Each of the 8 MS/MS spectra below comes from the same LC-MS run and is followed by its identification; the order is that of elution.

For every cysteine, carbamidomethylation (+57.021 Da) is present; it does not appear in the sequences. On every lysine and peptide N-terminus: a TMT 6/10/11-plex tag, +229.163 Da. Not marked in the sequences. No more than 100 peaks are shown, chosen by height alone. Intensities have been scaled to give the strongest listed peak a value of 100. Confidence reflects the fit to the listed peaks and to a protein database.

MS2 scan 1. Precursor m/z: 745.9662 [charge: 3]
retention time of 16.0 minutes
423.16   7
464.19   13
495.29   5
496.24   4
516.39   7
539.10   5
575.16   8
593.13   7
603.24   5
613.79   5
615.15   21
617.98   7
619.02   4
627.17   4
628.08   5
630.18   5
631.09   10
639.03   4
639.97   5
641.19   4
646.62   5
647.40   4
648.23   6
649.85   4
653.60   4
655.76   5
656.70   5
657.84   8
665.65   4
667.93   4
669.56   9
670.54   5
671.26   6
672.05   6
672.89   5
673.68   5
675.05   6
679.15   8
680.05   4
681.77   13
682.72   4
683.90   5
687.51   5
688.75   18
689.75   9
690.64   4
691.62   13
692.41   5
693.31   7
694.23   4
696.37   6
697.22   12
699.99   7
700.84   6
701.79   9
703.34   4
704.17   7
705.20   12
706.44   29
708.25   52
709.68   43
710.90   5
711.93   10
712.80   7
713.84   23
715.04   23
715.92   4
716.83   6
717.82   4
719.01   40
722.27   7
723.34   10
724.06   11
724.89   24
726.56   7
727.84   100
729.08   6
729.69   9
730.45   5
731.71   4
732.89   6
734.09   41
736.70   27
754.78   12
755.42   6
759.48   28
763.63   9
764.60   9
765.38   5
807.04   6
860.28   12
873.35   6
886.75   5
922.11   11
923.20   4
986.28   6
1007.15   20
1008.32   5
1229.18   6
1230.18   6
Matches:
- ASQDQTM[Oxidation]CM[Oxidation]DVDECER [confident]
Ions assigned:
464.19,y3
593.13,y4
615.15,y9 2+
631.09,b4
688.75,y10 2+
706.44,b10-H2O 2+
708.25,y5
860.28,b6
922.11,y7
923.20,y7 iso1
1007.15,b7
1008.32,b7 iso1

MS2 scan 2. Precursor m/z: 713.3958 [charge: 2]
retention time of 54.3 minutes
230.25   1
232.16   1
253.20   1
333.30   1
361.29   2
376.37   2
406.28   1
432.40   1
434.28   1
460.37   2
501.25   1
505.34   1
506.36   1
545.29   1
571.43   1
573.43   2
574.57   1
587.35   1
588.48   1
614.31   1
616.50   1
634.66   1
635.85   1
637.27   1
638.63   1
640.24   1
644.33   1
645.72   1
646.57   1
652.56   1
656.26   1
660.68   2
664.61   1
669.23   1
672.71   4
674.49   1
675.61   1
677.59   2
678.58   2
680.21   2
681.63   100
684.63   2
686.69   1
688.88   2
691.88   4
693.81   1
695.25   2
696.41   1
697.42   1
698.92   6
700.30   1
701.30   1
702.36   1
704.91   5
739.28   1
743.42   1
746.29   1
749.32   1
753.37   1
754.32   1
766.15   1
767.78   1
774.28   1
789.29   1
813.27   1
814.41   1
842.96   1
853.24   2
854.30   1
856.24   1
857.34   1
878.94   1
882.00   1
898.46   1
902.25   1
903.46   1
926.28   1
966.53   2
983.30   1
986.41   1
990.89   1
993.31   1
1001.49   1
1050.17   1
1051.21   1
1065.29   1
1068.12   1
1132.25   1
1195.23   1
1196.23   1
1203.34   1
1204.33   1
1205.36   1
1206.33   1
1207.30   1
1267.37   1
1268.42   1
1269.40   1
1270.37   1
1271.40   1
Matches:
- MVLSNM[Oxidation]EK [fairly confident]
Ions assigned:
460.37,b2
573.43,b3
574.57,b3 iso1

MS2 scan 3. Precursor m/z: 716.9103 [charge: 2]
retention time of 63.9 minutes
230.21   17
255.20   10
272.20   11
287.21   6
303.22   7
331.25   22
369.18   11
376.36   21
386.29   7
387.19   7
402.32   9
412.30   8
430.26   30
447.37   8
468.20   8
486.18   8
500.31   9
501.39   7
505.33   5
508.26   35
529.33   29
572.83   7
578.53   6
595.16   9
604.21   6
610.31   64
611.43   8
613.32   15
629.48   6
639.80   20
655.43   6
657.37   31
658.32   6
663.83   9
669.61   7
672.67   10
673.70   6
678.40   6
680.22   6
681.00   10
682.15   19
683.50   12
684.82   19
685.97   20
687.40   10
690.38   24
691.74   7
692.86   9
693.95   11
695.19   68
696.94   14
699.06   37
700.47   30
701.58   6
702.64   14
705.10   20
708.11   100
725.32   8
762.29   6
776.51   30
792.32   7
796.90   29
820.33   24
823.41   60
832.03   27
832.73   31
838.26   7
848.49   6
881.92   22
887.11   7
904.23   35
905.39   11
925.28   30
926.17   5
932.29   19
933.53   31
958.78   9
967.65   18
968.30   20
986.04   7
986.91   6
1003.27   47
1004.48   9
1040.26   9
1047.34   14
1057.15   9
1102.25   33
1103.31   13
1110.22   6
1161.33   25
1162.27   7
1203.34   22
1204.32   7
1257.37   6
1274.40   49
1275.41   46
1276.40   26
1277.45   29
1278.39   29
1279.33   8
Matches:
- TVVQYLNNPR [confident]
Ions assigned:
255.20,y2-NH3
272.20,y2
303.22,a1
331.25,b1
369.18,y3-NH3
386.29,y3
402.32,a2
412.30,b2-H2O
430.26,b2
500.31,y4
529.33,b3
613.32,y5
629.48,a4
657.37,b4
658.32,b4 iso1
708.11,parent-H2O 2+
776.51,y6
820.33,b5
904.23,y7
905.39,y7 iso1
933.53,b6
1003.27,y8
1102.25,y9
1103.31,y9 iso1

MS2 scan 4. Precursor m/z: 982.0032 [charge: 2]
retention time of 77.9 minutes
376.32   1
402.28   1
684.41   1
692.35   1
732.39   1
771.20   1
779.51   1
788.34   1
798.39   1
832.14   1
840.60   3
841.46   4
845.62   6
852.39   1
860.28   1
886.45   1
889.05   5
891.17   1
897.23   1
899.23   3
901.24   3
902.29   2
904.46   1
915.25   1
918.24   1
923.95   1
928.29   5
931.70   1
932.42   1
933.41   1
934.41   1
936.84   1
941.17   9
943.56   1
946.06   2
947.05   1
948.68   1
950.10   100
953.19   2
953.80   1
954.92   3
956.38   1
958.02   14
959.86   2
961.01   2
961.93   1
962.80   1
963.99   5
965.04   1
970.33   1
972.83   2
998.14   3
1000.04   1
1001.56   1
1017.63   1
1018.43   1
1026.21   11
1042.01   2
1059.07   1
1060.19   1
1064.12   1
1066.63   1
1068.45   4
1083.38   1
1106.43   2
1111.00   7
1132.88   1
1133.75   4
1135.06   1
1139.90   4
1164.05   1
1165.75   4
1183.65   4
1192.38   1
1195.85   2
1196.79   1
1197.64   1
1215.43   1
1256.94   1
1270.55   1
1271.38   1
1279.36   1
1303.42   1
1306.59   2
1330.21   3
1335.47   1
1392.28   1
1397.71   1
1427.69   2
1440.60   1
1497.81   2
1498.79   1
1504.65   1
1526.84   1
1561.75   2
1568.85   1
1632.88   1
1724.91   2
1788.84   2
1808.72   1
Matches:
- TAGPQSQVLCGVVM[Oxidation]DR [fairly confident]
Ions assigned:
899.23,b7
998.14,b8
1788.84,b15

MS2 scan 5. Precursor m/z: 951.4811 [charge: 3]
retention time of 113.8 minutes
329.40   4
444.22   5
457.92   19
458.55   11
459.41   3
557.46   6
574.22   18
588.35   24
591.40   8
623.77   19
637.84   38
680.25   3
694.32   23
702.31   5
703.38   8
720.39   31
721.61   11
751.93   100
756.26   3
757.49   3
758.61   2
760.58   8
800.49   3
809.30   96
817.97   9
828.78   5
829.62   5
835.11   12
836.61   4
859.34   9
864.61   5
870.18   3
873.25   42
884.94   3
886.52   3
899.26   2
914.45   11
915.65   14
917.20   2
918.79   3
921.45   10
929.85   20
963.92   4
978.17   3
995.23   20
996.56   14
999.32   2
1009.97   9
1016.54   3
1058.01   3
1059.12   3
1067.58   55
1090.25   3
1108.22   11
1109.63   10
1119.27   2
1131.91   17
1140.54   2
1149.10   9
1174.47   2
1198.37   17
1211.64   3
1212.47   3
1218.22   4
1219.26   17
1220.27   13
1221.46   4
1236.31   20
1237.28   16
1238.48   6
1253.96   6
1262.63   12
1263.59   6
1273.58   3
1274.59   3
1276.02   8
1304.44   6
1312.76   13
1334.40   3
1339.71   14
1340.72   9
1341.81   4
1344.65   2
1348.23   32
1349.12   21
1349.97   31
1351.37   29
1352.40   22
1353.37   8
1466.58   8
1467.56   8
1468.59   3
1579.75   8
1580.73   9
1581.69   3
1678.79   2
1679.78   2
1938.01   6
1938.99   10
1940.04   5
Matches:
- VEVKPYVLDDQLCDECQGAR [confident]
Ions assigned:
457.92,b4 2+ or b2
574.22,y5-NH3
637.84,b7 2+
694.32,b8 2+
702.31,y6-H2O
720.39,y6
751.93,b9 2+
809.30,b10 2+
835.11,y7
873.25,b11 2+
886.52,a4
914.45,b4
921.45,y15 2+
929.85,b12 2+
978.17,y8-NH3
995.23,y8
1009.97,b13 2+
1058.01,b14-H2O 2+
1090.25,y9-H2O
1108.22,y9
1131.91,b15 2+
1174.47,b6
1198.37,y18 2+
1211.64,b16 2+
1219.26,y10-NH3
1220.27,y10-NH3 iso1
1236.31,y10
1237.28,y10 iso1
1262.63,y19 2+
1273.58,b7
1274.59,b7 iso1
1334.40,y11-NH3
1339.71,b19 2+
1351.37,y11
1352.40,y11 iso1
1466.58,y12
1467.56,y12 iso1
1579.75,y13
1580.73,y13 iso1

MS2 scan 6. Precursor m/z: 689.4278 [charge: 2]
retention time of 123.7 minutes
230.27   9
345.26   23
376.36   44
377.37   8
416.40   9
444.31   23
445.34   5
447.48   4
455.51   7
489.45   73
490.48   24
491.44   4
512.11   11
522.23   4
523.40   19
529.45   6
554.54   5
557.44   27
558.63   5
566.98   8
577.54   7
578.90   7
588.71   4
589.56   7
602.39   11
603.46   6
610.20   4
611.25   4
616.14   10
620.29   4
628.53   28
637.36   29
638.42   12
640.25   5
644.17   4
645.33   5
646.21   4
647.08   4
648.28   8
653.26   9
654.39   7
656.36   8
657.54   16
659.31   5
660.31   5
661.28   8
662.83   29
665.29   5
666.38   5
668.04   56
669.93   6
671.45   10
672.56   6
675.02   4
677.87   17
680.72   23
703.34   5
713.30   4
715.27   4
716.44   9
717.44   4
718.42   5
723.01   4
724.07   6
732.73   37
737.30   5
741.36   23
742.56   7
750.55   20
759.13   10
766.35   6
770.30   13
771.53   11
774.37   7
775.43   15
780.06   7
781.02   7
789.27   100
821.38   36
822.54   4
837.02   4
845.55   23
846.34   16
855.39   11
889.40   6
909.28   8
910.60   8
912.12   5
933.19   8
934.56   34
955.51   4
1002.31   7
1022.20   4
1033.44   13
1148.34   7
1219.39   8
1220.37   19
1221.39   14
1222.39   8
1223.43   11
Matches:
- DVIALNFK [confident]
Ions assigned:
345.26,b1
376.36,y1
377.37,y1 iso1
416.40,a2
444.31,b2
445.34,b2 iso1
523.40,y2
529.45,a3
557.44,b3
558.63,b3 iso1
628.53,b4
637.36,y3
638.42,y3 iso1
680.72,parent-H2O 2+
750.55,y4
821.38,y5
822.54,y5 iso1
934.56,y6

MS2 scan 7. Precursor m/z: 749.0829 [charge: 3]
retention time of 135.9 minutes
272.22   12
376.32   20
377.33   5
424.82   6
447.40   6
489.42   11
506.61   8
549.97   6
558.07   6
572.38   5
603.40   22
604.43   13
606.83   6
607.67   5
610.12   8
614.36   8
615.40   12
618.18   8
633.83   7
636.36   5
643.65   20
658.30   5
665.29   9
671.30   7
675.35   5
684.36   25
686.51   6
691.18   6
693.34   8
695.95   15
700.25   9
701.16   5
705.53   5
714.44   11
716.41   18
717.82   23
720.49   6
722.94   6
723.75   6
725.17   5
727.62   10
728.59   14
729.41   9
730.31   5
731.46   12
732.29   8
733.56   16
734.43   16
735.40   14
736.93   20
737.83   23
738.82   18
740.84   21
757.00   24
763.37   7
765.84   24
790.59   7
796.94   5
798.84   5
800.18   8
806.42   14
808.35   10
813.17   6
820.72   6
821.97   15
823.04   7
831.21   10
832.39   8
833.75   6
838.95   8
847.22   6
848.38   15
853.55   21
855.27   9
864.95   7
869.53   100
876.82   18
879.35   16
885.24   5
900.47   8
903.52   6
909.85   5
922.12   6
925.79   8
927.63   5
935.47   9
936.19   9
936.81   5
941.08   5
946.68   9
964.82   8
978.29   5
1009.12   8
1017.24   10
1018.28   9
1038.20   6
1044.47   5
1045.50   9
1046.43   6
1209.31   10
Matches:
- ALNFNLDNSSSHLNLK [confident]
Ions assigned:
376.32,y1
377.33,y1 iso1
489.42,y2
603.40,y3
610.12,b9 2+
675.35,b4
716.41,y4
765.84,b12 2+
821.97,b13 2+
853.55,y5
879.35,b14 2+
935.47,b15 2+

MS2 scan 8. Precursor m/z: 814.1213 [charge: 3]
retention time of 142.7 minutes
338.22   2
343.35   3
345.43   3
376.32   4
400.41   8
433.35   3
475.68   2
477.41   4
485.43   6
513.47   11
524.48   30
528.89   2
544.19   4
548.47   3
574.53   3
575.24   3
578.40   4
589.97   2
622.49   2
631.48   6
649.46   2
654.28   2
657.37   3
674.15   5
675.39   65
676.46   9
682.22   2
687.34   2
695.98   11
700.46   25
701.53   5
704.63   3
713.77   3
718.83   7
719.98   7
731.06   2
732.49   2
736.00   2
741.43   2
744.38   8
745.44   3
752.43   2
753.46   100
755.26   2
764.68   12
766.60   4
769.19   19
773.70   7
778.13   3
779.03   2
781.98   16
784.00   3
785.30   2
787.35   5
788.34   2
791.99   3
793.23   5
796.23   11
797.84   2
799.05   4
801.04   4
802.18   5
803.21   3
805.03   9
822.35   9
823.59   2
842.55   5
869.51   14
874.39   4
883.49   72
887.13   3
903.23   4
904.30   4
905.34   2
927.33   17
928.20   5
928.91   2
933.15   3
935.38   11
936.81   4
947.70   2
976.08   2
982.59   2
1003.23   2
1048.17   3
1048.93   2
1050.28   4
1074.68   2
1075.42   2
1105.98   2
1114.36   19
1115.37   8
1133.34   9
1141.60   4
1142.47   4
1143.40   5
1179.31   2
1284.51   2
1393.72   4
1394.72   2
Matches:
- DEKTDTLEDLFPTTK [confident]
Ions assigned:
376.32,y1
524.48,b5 2+
578.40,y3
675.39,y4
676.46,y4 iso1
695.98,b8 2+
753.46,b9 2+
796.23,y12-H2O 2+
822.35,y5
883.49,b11 2+
935.38,y6
1393.72,y10
1394.72,y10 iso1

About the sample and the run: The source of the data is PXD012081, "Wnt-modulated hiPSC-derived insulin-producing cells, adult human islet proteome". Sample organism: Homo sapiens. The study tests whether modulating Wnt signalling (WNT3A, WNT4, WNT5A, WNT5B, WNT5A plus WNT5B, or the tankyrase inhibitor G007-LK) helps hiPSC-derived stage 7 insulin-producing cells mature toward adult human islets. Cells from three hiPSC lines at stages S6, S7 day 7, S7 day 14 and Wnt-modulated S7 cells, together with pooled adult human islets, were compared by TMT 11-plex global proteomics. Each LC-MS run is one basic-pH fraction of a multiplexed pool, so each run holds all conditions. The protease used was trypsin. Mass spectrometer Orbitrap Fusion, fragmentation CID. Fragment m/z values are accurate only to about 0.5.